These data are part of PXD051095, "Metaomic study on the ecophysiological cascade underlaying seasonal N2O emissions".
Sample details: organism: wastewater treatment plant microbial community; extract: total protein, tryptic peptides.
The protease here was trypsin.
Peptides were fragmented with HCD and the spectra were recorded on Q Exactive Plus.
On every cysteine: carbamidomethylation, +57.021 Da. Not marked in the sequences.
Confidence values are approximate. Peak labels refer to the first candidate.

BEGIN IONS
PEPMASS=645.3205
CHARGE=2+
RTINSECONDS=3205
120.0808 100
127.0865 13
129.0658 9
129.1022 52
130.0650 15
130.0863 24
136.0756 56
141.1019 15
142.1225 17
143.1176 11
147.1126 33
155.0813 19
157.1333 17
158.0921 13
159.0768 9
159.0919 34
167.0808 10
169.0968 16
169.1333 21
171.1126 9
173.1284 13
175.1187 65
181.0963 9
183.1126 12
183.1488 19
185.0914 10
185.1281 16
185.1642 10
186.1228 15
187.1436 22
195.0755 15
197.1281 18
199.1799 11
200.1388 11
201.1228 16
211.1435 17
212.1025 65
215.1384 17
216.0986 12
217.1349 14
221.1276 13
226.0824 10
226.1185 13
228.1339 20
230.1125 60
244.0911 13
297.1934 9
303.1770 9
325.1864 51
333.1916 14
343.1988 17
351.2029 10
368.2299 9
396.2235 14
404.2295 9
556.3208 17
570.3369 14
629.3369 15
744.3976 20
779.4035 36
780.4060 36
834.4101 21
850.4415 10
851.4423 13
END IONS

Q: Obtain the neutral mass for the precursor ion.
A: From (m/z − 1.00728) × 2 we get 1288.626 Da.

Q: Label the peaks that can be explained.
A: 147.1126 is y(1) +K, 333.1916 is y(2) +W, 404.2295 is y(3) +A, 215.1384 is b(2) +LT, 343.1988 is b(3) +Q, 129.1022 is y(1)-H2O, 130.0863 is y(1)-NH3, 197.1281 is b(2)-H2O, 325.1864 is b(3)-H2O, 187.1436 is a(2), 159.0919 is W immonium

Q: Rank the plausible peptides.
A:
* LTQDLADEAWK - 0.98

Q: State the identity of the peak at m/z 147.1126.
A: The identity of the m/z 147.1126 peak is y(1): the last residue (K), charge 1+.

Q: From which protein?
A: methylmalonyl-CoA mutase (scpA, A0ABX1TRP9, Candidatus Accumulibacter), residues 410 to 420.

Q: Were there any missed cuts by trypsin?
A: None.

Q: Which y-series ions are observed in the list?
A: y1, y2 and y3.